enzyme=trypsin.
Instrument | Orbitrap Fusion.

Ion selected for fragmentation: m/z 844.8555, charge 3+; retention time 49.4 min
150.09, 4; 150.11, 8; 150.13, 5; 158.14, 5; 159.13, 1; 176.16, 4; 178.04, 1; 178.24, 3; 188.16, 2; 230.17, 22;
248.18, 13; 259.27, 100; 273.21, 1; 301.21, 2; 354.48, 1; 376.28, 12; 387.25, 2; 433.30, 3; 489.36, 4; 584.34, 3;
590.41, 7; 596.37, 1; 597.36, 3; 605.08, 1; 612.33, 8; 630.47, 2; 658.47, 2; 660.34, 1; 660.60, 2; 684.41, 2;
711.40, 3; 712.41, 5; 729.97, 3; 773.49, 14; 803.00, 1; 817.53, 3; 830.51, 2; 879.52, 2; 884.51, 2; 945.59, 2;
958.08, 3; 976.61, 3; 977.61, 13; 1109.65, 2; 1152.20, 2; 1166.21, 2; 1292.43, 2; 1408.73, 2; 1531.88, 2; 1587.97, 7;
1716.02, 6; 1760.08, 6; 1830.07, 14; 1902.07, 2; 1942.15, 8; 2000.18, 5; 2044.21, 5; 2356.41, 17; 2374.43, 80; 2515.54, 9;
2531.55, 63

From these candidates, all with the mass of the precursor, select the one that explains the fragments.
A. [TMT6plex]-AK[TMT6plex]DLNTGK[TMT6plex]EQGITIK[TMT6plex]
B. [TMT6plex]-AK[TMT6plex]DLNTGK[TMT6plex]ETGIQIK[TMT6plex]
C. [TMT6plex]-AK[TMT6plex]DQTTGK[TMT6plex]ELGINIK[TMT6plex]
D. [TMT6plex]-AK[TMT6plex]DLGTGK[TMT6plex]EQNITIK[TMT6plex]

Answer: D
The b and y ion matches total 10 for A, 8 for B, 8 for C and 15 for D.

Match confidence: 0.99
What each peak is: 376.28 [y1]; 489.36 [y2]; 590.41 [y3]; 817.53 [y5]; 945.59 [y6]; 1760.08 [y12]; 301.21 [b1]; 658.47 [b2]; 773.49 [b3]; 387.25 [b3++]; 729.97 [b8++]; 1587.97 [b9]; 1716.02 [b10]; 1830.07 [b11]; 2044.21 [b13]; 273.21 [a1]; 630.47 [a2]; 230.17 [intact tag]